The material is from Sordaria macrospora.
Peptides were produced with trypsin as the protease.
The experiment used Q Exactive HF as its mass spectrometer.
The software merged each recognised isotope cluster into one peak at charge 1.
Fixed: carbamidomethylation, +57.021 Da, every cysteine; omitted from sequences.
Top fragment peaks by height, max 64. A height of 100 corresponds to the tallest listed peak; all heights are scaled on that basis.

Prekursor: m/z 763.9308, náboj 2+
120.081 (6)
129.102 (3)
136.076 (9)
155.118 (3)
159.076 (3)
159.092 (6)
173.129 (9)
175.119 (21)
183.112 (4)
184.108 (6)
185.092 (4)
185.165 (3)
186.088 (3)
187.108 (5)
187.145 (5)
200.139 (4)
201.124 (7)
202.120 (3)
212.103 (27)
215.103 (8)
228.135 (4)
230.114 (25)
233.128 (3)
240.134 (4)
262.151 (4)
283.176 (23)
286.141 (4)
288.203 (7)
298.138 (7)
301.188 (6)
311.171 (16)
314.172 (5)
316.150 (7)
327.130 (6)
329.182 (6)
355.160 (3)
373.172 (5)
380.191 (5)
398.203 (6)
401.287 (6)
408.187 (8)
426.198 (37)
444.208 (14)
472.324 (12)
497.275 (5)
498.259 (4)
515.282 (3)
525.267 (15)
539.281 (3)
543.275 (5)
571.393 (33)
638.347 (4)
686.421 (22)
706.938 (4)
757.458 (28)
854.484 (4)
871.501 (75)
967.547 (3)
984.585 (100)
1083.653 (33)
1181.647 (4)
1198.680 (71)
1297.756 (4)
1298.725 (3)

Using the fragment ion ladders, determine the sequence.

Given a precursor m/z of 763.9308 and a charge of 2+, the neutral mass equals 1525.847 Da.

y ladder as read from the C-terminus, with water plus a proton (19.018) as the base:
y1 175.119: +156.101 = R
y2 288.203: +113.084 = L/I
y3 401.287: +113.084 = L/I
y4 472.324: +71.037 = A
y5 571.393: +99.069 = V
y6 686.421: +115.028 = D
y7 757.458: +71.037 = A
y8 871.501: +114.043 = N
y9 984.585: +113.084 = L/I
y10 1083.653: +99.068 = V
y11 1198.680: +115.027 = D
y12 1297.756: +99.076 = V
From the last y ion up to MH+: 229.10 = tentatively Q + T, order unknown

b-ion ladder, read starting at the N-terminus, from a single proton (1.007):
b? 230.114: +229.107 = tentatively Q + T, order unknown
b? 329.182: +99.068 = V
b? 444.208: +115.026 = D
b? 543.275: +99.067 = V

The steps fix [229.107]VDVLNADVALLR, where a mass stands for residues that they leave open. Read L as L or I.

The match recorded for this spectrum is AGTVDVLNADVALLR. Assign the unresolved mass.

229.107 = AGT (calculated 229.106)
Whole peptide: calculated 1525.846 Da, measured 1525.847.

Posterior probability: 99%
Annotated peaks: 175.119 y1; 288.203 y2; 401.287 y3; 472.324 y4; 571.393 y5; 686.421 y6; 757.458 y7; 871.501 y8; 984.585 y9; 1083.653 y10; 1198.680 y11; 1297.756 y12; 230.114 b3; 329.182 b4; 444.208 b5; 543.275 b6; 1181.647 y11-17; 212.103 b3-18; 311.171 b4-18; 426.198 b5-18; 525.267 b6-18; 638.347 b7-18; 202.120 a3; 301.188 a4; 515.282 a6; 159.076 GT internal; 173.129 TV-28 internal; 183.112 TV-18 internal; 186.088 NA internal; 187.108 VD-28 internal; 200.139 LN-28 internal; 201.124 TV internal; 215.103 VD internal; 228.135 LN internal; 286.141 ADV internal; 298.138 TVD-18 internal; 314.172 VDV internal; 316.150 TVD internal; 373.172 GTVD internal